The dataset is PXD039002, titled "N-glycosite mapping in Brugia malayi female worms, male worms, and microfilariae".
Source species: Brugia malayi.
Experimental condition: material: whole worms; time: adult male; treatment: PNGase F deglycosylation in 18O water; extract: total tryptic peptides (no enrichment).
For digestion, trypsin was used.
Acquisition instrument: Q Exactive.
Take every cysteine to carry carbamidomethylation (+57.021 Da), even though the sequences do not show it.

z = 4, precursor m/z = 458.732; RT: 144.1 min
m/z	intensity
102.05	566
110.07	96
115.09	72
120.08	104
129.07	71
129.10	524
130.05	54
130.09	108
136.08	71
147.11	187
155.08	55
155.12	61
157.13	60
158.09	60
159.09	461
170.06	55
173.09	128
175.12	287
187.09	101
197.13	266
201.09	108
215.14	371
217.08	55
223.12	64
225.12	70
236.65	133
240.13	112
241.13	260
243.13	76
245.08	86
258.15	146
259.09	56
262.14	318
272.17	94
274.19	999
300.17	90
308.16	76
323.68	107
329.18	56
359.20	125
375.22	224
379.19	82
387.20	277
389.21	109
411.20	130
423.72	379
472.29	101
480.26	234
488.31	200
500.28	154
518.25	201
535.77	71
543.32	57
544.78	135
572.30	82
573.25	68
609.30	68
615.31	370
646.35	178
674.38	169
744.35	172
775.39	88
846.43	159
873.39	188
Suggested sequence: TRELDEEIAEKEDVR
ID confidence: 99%
Theoretical neutral mass: 1830.8959 Da | Observed mass: 1830.899 Da | Order not fixed by the main ion series: T1-R2
Ions assigned: y1 175.12; y2 274.19; y3 389.21; y4 518.25; y5 646.35; y5++ 323.68; y6 775.39; y7 846.43; y7++ 423.72; y8++ 480.26; y9++ 544.78; y10++ 609.30; b2 258.15; b3 387.20; b4 500.28; b5 615.31; b5++ 308.16; b6 744.35; b7 873.39; y1-NH3 158.09; y6-H2O++ 379.19; y9-H2O++ 535.77; b2-NH3 241.13; a3 359.20; a4 472.29; int AE-CO 173.09; int AE 201.09; int EL-CO 215.14; int DE-CO 217.08; int EL-H2O 225.12; int EL 243.13; int DE 245.08; int EE 259.09; int AEK 329.18; E immonium 102.05